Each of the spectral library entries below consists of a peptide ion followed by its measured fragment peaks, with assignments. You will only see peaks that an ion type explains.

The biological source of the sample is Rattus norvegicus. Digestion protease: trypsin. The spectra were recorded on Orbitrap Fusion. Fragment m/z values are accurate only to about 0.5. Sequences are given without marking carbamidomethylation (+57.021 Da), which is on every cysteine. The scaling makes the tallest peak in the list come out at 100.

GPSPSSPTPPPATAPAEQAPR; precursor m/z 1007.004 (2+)
127.0: 5 <a2>
155.0: 8 <b2>
224.0: 10 <b3-H2O>
242.1: 7 <b3>
254.1: 23 <y2-H2O>
272.0: 17 <y2>
311.3: 7 <a4>
339.2: 7 <b4>
343.2: 8 <y3>
408.1: 5 <b5-H2O>
471.4: 20 <y4>
472.2: 5 <y4 M+1>
495.3: 15 <b6-H2O>
496.2: 7 <b6-H2O M+1>
513.3: 9 <b6>
555.0: 5 <y11++>
603.5: 54 <y12++>
652.0: 44 <y13++>
768.3: 23 <y7>
769.5: 7 <y7 M+1>
839.5: 12 <y8>
1011.5: 5 <y10>
1108.7: 41 <y11>
1109.7: 15 <y11 M+1>
1188.7: 7 <y12-NH3>
1205.6: 39 <y12>
1206.7: 22 <y12 M+1>
1285.7: 6 <y13-NH3>
1302.7: 100 <y13>
1303.7: 81 <y13 M+1>
1500.7: 9 <y15>
ID confidence: confident

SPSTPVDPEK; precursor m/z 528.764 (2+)
129.1: 45 <y1-H2O>
147.0: 21 <y1>
157.1: 52 <a2>
185.1: 39 <b2>
244.1: 17 <a3>
254.1: 11 <b3-H2O>
272.1: 12 <b3>
276.2: 9 <y2>
342.7: 11 <y6++>
345.3: 7 <a4>
355.1: 15 <b4-H2O>
373.2: 100 <y3 or b4>
488.2: 11 <y4>
684.4: 46 <y6>
685.3: 9 <y6 M+1>
872.4: 21 <y8>
ID confidence: confident

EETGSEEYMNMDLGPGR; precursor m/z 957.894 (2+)
136.1: 24 <Y immonium>
175.1: 40 <y1>
231.1: 32 <a2>
241.2: 30 <b2-H2O>
259.2: 27 <b2>
312.2: 32 <y3-NH3>
329.1: 53 <y3>
342.1: 20 <b3-H2O>
369.2: 22 <y4-NH3>
386.3: 63 <y4>
387.3: 22 <y4 M+1>
399.1: 18 <b4-H2O>
486.2: 19 <b5-H2O>
499.3: 100 <y5>
504.2: 20 <b5>
614.4: 25 <y6>
745.4: 23 <y7>
859.4: 60 <y8>
990.4: 69 <y9>
991.5: 17 <y9 M+1>
1153.5: 81 <y10>
1154.5: 24 <y10 M+1>
1282.5: 29 <y11>
1283.6: 15 <y11 M+1>
ID confidence: confident

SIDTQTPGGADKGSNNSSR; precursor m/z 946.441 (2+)
201.0: 39 <b2>
623.8: 95 <y13++>
664.1: 35 <y6>
721.3: 52 <y7>
849.3: 57 <y8>
1246.6: 100 <y13>
ID confidence: confident